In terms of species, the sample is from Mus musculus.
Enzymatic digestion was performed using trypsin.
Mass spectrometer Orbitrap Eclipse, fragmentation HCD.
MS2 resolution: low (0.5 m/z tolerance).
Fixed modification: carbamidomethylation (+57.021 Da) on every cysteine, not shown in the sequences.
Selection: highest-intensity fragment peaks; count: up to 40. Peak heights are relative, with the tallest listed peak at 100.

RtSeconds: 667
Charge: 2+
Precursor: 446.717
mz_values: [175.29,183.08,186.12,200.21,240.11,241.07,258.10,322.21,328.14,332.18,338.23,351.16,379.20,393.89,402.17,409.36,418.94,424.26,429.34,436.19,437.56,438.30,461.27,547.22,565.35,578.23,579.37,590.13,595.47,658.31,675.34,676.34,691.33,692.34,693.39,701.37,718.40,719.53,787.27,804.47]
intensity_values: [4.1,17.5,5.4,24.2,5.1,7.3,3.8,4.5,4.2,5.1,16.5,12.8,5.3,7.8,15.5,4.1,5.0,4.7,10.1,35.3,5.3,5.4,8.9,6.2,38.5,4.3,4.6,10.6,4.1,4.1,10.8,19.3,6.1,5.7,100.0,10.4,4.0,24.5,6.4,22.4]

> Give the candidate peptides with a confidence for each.
AQQEGGFR
P(correct): 99%

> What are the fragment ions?
y6 at 693.39, y5 at 565.35, y4 at 436.19, b2 at 200.21, y7-NH3 at 804.47, y6-NH3 at 676.34, b2-NH3 at 183.08, y6-H2O^2+ at 338.23, y6-H2O at 675.34, b7-NH3 at 701.37, a4 at 429.34, y5-H2O at 547.22, y3 at 379.20, y2 at 322.21, b3 at 328.14, y1 at 175.29, b7 at 718.40

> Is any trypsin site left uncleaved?
None present.

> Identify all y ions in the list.
y1, y2, y3, y4, y5 and y6.

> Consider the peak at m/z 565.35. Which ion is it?
The peak at m/z 565.35 is assigned to y5, which represents the last 5 residues (EGGFR), charge 1+.

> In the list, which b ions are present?
b2, b3 and b7.